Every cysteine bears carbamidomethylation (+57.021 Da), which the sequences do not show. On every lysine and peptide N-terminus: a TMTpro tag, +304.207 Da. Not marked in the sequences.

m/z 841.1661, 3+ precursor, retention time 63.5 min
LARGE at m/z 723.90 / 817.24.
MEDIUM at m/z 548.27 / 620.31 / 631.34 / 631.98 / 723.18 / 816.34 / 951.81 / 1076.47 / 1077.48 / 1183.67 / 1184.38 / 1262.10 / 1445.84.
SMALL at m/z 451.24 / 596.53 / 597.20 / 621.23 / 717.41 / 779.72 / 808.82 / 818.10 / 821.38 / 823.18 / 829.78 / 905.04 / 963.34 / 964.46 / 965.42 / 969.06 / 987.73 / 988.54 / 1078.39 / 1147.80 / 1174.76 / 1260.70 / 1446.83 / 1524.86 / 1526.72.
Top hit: AEDPVFLPSPPSKPK
Estimated confidence: 0.99
Alternatives: nothing close
Modified residues: only the fixed ones
Calculated monoisotopic mass: 2520.4773 Da
Error: -0.3 ppm
Protein match: Titin (TTN, Q8WZ42)
Position in protein: 27004-27018
Organism: Homo sapiens
Observed mass: 2520.476 Da
Order taken from the database: A1-D3, P8-S9, P10-K13
Peak assignments: y1 +K at 451.24, y2 +P at 548.27, y8 at 1445.84, y8^2+ at 723.90, y9^2+ +L at 779.72, y12^2+ +PVF at 951.81, b3 +AED at 620.31, b4 +P at 717.41, b5 +V at 816.34, b6 +F at 963.34, b7 +L at 1076.47, b9 +PS at 1260.70, b13^2+ at 987.73, y5-NH3 at 1147.80, b9^2+ or y6^2+ at 631.34, b3 M+1 at 621.23, b7 M+1 at 1077.48, y8 M+1 at 1446.83

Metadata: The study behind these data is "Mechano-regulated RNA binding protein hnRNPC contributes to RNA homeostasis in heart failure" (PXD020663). Source organism: Homo sapiens. Enzyme: trypsin. MS2 spectra: CID, acquired on Orbitrap Fusion Lumos. Low-resolution MS/MS; allow 0.5 m/z on fragment masses.